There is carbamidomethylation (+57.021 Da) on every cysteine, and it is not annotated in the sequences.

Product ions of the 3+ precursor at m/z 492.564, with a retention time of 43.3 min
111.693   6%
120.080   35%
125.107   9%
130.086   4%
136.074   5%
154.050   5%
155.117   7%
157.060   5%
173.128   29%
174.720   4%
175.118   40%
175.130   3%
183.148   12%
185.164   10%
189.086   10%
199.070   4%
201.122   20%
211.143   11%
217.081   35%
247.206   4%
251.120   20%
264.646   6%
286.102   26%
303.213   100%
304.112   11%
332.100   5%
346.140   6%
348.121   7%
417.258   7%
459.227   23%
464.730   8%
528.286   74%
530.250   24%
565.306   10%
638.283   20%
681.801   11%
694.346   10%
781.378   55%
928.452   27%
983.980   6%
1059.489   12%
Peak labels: {"immonium F": 120.080, "a2": 173.128, "y1": 175.118, "internal-SE-28": 189.086, "internal-SE-18": 199.070, "b2": 201.122, "internal-SE": 217.081, "internal-SSE-18": 286.102, "y2": 303.213, "internal-SSE": 304.112, "internal-SEM": 348.121, "y7(2+)": 464.730, "y8(2+)": 530.250, "y4": 565.306, "y10(2+)": 638.283, "y11(2+)": 681.801, "y5": 694.346, "y6": 781.378, "y7": 928.452, "y8": 1059.489}
Best candidate: LSSEMFSEFDKR
Confidence: very strong
Modifications: none | Theoretical neutral mass: 1474.6762 Da | Backbone bonds with an ion: 9 of 11 | Organism: Homo sapiens | Observed mass: 1474.670 Da | Order not shown by the fragments: S3-E4, F9-D10

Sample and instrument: The sample was obtained from Homo sapiens. Ion dissociation was performed by HCD.